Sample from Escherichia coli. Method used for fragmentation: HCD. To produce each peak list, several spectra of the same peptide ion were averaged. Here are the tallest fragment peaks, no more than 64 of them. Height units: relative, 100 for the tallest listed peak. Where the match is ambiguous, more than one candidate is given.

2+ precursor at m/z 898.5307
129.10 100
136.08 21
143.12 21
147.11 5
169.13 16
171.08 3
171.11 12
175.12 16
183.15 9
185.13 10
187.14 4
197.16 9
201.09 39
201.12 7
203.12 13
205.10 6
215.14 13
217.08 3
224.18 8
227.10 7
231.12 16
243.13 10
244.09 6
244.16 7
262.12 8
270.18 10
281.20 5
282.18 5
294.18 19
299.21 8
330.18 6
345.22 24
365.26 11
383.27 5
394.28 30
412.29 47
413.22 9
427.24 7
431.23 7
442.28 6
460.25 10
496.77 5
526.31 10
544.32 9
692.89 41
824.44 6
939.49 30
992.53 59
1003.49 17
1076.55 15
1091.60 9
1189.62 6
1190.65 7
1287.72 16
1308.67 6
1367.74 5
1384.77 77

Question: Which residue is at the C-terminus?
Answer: Arginine, R.

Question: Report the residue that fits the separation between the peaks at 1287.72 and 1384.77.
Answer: The gap equals 97.05 and corresponds to proline (P), which has a residue mass of 97.05.

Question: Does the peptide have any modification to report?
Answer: Modifications to report: none.

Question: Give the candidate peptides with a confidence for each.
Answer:
1) GIKLPPVVPAGPNNPLGR 0.99

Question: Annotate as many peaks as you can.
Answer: 143.12 -> a2, 171.11 -> b2, 175.12 -> y1, 281.20 -> b3-18, 282.18 -> b3-17, 294.18 -> int PPV, 299.21 -> b3, 345.22 -> y3, 394.28 -> b4-18, 412.29 -> b4, 442.28 -> y4, 496.77 -> y10^2+, 692.89 -> y14^2+, 824.44 -> y8, 992.53 -> y10, 1091.60 -> y11, 1287.72 -> y13, 1367.74 -> y14-17, 1384.77 -> y14